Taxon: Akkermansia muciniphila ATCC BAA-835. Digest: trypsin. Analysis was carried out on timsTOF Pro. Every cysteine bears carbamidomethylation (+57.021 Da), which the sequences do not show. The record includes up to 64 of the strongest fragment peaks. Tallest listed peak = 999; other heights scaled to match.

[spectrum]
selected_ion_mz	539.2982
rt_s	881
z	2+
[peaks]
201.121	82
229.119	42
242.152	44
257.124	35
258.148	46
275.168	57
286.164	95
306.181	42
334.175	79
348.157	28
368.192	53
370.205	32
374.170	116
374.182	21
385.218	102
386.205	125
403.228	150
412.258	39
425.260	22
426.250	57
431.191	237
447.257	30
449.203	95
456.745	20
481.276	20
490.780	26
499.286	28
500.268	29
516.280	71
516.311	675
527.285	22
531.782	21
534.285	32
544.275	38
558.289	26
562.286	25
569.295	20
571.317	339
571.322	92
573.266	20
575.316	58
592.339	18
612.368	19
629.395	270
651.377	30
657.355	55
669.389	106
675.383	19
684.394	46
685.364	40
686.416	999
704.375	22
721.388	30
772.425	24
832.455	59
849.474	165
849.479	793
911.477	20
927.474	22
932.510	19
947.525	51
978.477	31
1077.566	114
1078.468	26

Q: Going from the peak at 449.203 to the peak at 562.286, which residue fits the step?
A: A difference of 113.083 is observed; it matches leucine or isoleucine (L/I), residue mass 113.084.

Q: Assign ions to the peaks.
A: 275.17: y2 +QK; 403.23: y3 +Q; 516.31: y4 +L; 629.40: y5 +I; 686.42: y6 +G; 849.48: y7 +Y; 229.12: b2 +EV; 449.20: b4 +YG; 562.29: b5 +I; 258.15: y2-NH3; 385.22: y3-H2O; 386.21: y3-NH3; 499.29: y4-NH3; 612.37: y5-NH3; 669.39: y6-NH3; 832.46: y7-NH3; 374.17: b3-H2O; 431.19: b4-H2O; 544.28: b5-H2O; 657.36: b6-H2O; 201.12: a2; 257.12: int. QQ; 334.18: int. YGI; 370.21: int. LQQ; 447.26: int. YGIL

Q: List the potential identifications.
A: EVYGILQQK
Confidence: near certain, 99%
Runners-up: -

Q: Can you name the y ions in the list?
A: y2, y3, y4, y5, y6 and y7.